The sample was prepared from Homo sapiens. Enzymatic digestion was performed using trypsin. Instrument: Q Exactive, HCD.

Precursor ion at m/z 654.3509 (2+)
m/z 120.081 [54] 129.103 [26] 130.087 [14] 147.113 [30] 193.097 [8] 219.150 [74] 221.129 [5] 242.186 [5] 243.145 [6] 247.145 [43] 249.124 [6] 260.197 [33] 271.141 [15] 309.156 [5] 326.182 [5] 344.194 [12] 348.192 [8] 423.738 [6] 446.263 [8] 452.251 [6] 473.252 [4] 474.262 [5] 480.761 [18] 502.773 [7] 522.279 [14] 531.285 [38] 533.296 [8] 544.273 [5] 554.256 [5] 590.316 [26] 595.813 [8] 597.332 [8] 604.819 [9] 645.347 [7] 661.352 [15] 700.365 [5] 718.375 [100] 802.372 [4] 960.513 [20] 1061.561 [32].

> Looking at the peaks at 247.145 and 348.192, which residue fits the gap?
Observed difference: 101.047. Matching residue: threonine (T). Residue mass: 101.048.

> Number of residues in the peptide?
It contains 12 residues.

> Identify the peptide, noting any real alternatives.
VFTK[GG]GAGSGELK
Confidence: confident

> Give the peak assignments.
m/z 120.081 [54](immonium F) 129.103 [26](y1-H2O) 130.087 [14](y1-NH3) 147.113 [30](y1) 193.097 [8](?) 219.150 [74](a2) 221.129 [5](FT-CO internal) 242.186 [5](y2-H2O) 243.145 [6](?) 247.145 [43](b2) 249.124 [6](FT internal) 260.197 [33](y2) 271.141 [15](?) 309.156 [5](?) 326.182 [5](TK[GG]-H2O internal) 344.194 [12](TK[GG] internal) 348.192 [8](b3) 423.738 [6](?) 446.263 [8](y4) 452.251 [6](?) 473.252 [4](?) 474.262 [5](?) 480.761 [18](y9(2+)) 502.773 [7](?) 522.279 [14](y10-H2O(2+)) 531.285 [38](y10(2+)) 533.296 [8](y5) 544.273 [5](?) 554.256 [5](?) 590.316 [26](y6) 595.813 [8](y11-H2O(2+)) 597.332 [8](?) 604.819 [9](y11(2+)) 645.347 [7](precursor-H2O(2+)) 661.352 [15](y7) 700.365 [5](?) 718.375 [100](?) 802.372 [4](?) 960.513 [20](y9) 1061.561 [32](y10).